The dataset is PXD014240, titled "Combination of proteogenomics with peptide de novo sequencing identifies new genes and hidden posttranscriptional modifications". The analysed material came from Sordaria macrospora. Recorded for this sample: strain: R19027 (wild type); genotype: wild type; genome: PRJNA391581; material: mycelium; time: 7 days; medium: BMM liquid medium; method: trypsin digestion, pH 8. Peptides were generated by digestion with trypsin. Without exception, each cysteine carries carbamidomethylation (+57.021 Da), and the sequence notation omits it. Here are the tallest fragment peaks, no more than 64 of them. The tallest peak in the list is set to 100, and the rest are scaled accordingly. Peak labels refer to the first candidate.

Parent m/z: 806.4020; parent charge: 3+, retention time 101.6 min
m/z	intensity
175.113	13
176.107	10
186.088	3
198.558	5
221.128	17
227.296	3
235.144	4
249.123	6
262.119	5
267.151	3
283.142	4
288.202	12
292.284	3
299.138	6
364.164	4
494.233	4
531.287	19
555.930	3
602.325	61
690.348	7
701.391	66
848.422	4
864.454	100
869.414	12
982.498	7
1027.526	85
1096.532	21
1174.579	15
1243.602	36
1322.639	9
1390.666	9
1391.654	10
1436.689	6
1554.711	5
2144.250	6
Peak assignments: {"186.088": "int(AN)", "221.128": "a2", "249.123": "b2", "262.119": "int(NF)", "288.202": "y2", "531.287": "y4", "602.325": "y5", "701.391": "y6", "864.454": "y7", "869.414": "b8", "982.498": "b9", "1027.526": "y8", "1096.532": "b10", "1174.579": "y9", "1243.602": "b11", "1390.666": "b12"}
Putative peptide: FTGTPEHVINFFYYVANELR
Estimated probability: 99%
Runners-up: none in contention
Mods: none; Formula: C115H161N27O31; Theoretical neutral mass: 2416.1852 Da; Error: -0.4 ppm; Cleavages seen: 11 of 19; Organism: Sordaria macrospora; Neutral mass: 2416.184 Da; Residues whose order the peaks leave open: F1-T2, G3-V8, N17-E18, L19-R20